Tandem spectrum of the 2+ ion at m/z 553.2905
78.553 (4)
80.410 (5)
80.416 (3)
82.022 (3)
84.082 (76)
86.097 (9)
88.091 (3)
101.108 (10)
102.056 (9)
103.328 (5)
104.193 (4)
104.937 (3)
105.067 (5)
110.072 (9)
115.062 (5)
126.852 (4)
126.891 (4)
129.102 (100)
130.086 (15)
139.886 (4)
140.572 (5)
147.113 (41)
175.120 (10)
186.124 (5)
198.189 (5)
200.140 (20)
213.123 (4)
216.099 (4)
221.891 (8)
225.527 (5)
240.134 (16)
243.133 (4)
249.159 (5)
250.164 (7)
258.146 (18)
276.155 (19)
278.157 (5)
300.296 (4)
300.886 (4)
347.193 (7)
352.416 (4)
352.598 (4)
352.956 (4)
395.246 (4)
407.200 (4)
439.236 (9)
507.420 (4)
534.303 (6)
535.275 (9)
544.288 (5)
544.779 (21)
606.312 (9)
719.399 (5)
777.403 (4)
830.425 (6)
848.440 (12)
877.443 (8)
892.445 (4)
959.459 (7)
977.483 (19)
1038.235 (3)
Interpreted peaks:
y1 +K	147.113
y2 +E	276.155
y3 +A	347.193
y5 +ST	535.275
y6 +A	606.312
y7 +L	719.399
y8 +E	848.440
y9 +E	977.483
b2 +KE	258.146
b8	830.425
b9 +E	959.459
y1-H2O	129.102
y1-NH3	130.086
b2-H2O	240.134
b8-NH3^2	407.200
a1	101.108
precursor-H2O^2	544.288
precursor-NH3^2	544.779
immonium K-NH3	84.082
immonium L/I	86.097
immonium E	102.056
Candidates, best first:
1) KEELASTAEK | very high, 99%
Modified residues: none
Chemical formula: C46H80N12O19
Precursor mass error: +0.2 ppm
Bonds covered: 8 of 9
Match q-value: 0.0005
Protein: DnaJ homolog subfamily C member 12 (DNAJC12, Q9UKB3)
Position in protein: 137-146
Organism: Homo sapiens
Measured neutral mass: 1104.566 Da

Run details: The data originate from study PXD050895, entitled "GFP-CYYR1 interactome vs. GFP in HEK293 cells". The origin of the sample is Homo sapiens. Sample conditions: strain: HEK293; material: cell lysate; extract: GFP-Trap affinity pull-down. Digest: trypsin. Fragmentation: HCD; instrument: Q Exactive HF-X.